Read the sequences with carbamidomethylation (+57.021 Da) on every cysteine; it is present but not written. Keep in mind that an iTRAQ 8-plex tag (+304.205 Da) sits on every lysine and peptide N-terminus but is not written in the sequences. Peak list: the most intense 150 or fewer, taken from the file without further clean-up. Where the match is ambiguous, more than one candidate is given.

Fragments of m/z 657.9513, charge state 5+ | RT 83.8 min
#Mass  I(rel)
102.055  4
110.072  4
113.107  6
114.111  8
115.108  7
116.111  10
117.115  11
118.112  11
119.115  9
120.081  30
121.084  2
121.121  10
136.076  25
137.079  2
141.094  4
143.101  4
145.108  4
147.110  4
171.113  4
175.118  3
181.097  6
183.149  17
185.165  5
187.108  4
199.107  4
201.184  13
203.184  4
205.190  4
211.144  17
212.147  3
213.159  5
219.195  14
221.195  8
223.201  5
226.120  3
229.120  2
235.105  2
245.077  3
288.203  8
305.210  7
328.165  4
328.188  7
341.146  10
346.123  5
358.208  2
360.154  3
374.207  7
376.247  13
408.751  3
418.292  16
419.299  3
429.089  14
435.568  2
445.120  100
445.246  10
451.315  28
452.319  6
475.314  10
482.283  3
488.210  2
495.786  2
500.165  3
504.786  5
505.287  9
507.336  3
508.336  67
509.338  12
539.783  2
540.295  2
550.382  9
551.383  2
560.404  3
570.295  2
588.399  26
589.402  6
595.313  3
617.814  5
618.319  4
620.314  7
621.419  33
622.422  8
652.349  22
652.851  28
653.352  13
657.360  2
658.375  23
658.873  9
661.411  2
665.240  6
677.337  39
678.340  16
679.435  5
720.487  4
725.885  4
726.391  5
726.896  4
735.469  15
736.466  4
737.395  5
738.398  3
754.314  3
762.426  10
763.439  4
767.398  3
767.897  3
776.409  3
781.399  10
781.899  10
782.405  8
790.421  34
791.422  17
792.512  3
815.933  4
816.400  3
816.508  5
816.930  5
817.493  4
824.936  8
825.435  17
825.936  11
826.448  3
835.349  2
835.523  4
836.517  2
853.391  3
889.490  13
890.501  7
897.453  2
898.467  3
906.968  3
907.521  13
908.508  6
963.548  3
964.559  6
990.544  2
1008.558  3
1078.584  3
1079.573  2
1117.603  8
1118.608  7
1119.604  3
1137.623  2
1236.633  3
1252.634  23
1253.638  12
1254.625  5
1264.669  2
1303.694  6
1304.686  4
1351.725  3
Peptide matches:
* AEDGIVLDFPLYPTFPQDFHEVK, probability 0.99
Calculated mass: 3284.7219 Da
Mass error: -0.5 ppm
Cleavages seen: 18 of 22
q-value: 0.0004
Residues whose order the peaks leave open: L7-D8, P10-Y12, P16-Q17
Peak assignments: 102.055 imm. E, 110.072 imm. H, 113.107 tag reporter, 114.111 tag reporter, 115.108 tag reporter, 116.111 tag reporter, 117.115 tag reporter, 118.112 tag reporter, 119.115 tag reporter, 121.121 tag reporter, 136.076 imm. Y, 137.079 imm. Y M+1, 305.210 cleaved tag, 328.188 internal VLD, 341.146 internal PQD, 358.208 internal FPL, 360.154 internal DFP, 374.207 internal PLY, 376.247 b1, 408.751 y4²⁺, 451.315 y1, 452.319 y1 M+1, 482.283 y5²⁺, 488.210 internal FPQD, 505.287 b2, 539.783 y6²⁺, 550.382 y2, 551.383 y2 M+1, 595.313 y7-NH3²⁺, 620.314 b3, 652.349 y8²⁺, 652.851 y8²⁺ M+1, 653.352 y8²⁺ M+2, 661.411 y3-H2O, 677.337 b4, 678.340 b4 M+1, 679.435 y3, 725.885 y9²⁺, 726.391 y9²⁺ M+1, 726.896 y9²⁺ M+2, 754.314 internal PQDFHE, 762.426 a5, 763.439 a5 M+1, 767.398 y10-H2O²⁺, 767.897 y10-H2O²⁺ M+1, 776.409 y10²⁺, 790.421 b5, 791.422 b5 M+1, 815.933 y11-H2O²⁺, 816.400 y11-NH3²⁺, 816.508 y4, 824.936 y11²⁺, 889.490 b6, 890.501 b6 M+1, 897.453 y12-H2O²⁺, 963.548 y5, 1078.584 y6, 1079.573 y6 M+1, 1117.603 b8, 1118.608 b8 M+1, 1119.604 b8 M+2, 1264.669 b9, 1303.694 y8, 1304.686 y8 M+1

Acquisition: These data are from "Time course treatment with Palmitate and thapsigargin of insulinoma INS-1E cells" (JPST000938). In terms of species, the sample is from Rattus rattus. The sample: material: INS-1E insulinoma cells; strain: INS-1E. The protease used was trypsin. Setup: LTQ Orbitrap Velos, HCD.